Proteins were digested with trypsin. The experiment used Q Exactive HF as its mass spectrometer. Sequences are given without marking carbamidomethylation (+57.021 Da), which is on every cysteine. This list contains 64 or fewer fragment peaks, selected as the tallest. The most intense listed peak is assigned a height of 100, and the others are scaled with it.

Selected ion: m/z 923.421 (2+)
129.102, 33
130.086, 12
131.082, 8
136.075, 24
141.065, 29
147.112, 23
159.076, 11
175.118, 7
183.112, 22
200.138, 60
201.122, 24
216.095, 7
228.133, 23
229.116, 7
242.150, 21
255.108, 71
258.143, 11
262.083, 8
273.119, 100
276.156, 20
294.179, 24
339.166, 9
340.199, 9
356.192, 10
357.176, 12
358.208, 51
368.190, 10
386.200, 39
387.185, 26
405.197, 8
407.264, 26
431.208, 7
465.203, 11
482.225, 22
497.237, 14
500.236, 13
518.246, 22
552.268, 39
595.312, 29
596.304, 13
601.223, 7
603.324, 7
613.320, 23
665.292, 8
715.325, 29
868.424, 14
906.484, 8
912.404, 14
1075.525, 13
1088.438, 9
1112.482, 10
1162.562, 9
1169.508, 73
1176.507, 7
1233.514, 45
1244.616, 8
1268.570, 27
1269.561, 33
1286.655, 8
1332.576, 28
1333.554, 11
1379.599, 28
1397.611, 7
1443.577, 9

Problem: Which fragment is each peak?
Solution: 147.112 = y1 +K, 276.156 = y2 +E, 405.197 = y3 +E, 552.268 = y4 +F, 715.325 = y5 +Y, 1176.507 = y9, 1233.514 = y10 +G, 1332.576 = y11 +V, 159.076 = b2 +GT, 273.119 = b3 +N, 386.200 = b4 +I, 613.320 = b6 +QV, 129.102 = y1-18, 130.086 = y1-17, 258.143 = y2-18, 387.185 = y3-18, 912.404 = y7-64, 1088.438 = y8-17, 1112.482 = y9-64, 1169.508 = y10-64, 1268.570 = y11-64, 1443.577 = y12-17, 141.065 = b2-18, 255.108 = b3-18, 368.190 = b4-18, 497.237 = b5-17, 595.312 = b6-18, 596.304 = b6-17, 131.082 = a2, 358.208 = a4, 200.138 = internal NI-28, 216.095 = internal TN, 228.133 = internal NI, 242.150 = internal IQ, 262.083 = internal NM[+15.9949], 356.192 = internal NIQ, 357.176 = internal VGAE, 136.075 = Y immonium, 1269.561 = y11-64 isotope

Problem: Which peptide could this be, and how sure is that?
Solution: GTNIQVGAENM[+15.9949]YFEEK - 99%

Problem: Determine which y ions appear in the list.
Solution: y1, y2, y3, y4, y5, y9, y10 and y11.

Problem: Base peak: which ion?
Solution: For m/z 273.119, the assignment is b3: the first 3 residues (GTN), charge 1+.

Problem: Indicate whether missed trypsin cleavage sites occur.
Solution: The peptide contains none.

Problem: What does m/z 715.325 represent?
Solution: At m/z 715.325: y5, corresponding to the last 5 residues (YFEEK), charge 1+.